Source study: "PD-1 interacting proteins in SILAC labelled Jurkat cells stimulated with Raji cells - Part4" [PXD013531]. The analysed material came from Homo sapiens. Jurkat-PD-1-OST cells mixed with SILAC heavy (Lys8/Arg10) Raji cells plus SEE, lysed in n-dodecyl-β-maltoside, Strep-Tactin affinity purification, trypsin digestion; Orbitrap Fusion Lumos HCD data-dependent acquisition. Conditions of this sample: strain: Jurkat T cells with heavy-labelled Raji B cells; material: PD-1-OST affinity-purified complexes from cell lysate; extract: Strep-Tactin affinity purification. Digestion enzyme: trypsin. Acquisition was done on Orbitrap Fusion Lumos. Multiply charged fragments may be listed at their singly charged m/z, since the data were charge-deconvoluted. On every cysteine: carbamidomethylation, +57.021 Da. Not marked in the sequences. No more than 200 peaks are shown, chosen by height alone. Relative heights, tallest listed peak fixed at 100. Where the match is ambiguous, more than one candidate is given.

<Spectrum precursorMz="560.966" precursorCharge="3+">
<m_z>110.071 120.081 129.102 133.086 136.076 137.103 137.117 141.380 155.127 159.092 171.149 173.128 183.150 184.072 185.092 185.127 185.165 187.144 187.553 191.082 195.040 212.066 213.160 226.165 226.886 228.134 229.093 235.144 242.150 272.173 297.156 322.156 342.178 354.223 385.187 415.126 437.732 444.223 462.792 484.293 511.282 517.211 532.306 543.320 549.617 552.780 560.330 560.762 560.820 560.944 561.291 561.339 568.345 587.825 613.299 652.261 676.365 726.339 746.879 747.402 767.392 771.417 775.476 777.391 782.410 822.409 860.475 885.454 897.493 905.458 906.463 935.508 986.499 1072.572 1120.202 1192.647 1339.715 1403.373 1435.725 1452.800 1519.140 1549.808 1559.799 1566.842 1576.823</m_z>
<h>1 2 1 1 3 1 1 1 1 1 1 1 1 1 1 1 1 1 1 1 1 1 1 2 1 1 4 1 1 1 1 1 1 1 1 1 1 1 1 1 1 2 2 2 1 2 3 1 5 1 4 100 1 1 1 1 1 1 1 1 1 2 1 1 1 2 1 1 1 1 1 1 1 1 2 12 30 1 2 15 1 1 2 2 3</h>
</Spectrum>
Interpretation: NNLFER[+10.0083]PEGFLQAK[+8.0142] (firm)
PTMs: a heavy SILAC label on R6 and a heavy SILAC label on K14 | Theoretical neutral mass: 1679.8750 Da | Intensity explained: 31% | Bonds covered: 9 of 13 | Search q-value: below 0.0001 | Protein: C-myc promoter-binding protein (DENND4A, Q7Z401) | Protein positions: 705-718 | Taxon: Homo sapiens | Measured neutral mass: 1679.876 Da | Residues the ladder does not order: P7-L11
Assignments: F immonium at 120.081; y1-H2O at 137.117; y1 at 155.127; b2-NH3 at 212.066; y2 at 226.165; int. NL at 228.134; b2 at 229.093; int. LQ at 242.150; b3 at 342.178; y3 at 354.223; y9(2+) at 532.306; y10-H2O(2+) at 587.825; y8 at 897.493; y10 at 1192.647; y11 at 1339.715; y12 at 1452.800; y13-NH3 at 1549.808; y13 at 1566.842